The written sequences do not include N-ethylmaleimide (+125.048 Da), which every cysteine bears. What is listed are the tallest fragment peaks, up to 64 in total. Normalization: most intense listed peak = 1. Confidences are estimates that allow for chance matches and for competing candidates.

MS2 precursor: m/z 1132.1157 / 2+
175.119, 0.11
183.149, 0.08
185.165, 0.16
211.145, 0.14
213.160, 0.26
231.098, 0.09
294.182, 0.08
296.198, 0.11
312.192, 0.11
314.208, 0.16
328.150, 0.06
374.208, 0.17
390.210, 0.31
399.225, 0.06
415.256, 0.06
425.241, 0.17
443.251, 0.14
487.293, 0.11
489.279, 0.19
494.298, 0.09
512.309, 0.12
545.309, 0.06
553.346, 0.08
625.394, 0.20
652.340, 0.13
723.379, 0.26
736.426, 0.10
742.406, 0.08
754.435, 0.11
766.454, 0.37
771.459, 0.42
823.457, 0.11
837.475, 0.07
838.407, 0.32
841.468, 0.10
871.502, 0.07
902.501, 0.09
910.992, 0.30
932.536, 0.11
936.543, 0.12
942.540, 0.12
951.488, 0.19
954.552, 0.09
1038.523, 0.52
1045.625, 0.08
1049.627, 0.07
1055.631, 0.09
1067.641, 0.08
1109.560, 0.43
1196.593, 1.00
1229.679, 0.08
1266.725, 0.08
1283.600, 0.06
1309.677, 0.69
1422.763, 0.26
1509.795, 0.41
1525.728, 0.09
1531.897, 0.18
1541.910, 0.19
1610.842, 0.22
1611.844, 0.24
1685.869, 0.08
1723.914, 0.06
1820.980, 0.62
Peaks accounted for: y1 at 175.12; y3 at 390.21; y4 at 489.28; y5 at 652.34; y6 at 723.38; y7 at 838.41; y8 at 951.49; y9 at 1038.52; y10 at 1109.56; y11 at 1196.59; y12 at 1309.68; y13 at 1422.76; y14 at 1509.80; y15 at 1610.84; y16 at 1723.91; y17 at 1820.98; y17(2+) at 910.99; b2 at 213.16; b3 at 314.21; b4 at 443.25; b7 at 754.44; b8 at 841.47; b9 at 954.55; b10 at 1067.64; b3-H2O at 296.20; b4-H2O at 425.24; b7-H2O at 736.43; b8-H2O at 823.46; b9-H2O at 936.54; b10-H2O at 1049.63; a2 at 185.17; a4 at 415.26; int. PL-CO at 183.15; int. PL at 211.15; int. TE at 231.10; int. PLT-H2O at 294.18; int. PLT at 312.19; int. TEP at 328.15; int. PLTS at 399.23; int. PLTSL at 512.31; int. PLTSLL at 625.39; y15+i at 1611.84
Best match: IVTEPLTSLLSASIDAYVSQR 99%
Modified residues: none
Calculated mass: 2262.2107 Da
Mass error: +2.7 ppm
Cleavages seen: 18 of 20
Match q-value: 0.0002
Taxon: Drosophila melanogaster
Neutral mass: 2262.217 Da
Stretches of unproven order: I1-V2, S19-Q20

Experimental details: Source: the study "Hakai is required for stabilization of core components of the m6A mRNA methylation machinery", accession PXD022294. Sample origin: Drosophila melanogaster. Sample conditions: strain: S2R+; material: cells; silac mix: Hakai knockdown (heavy) vs lacZ control knockdown (light), forward. Protease used: trypsin. MS2 spectra: HCD, acquired on Q Exactive Plus.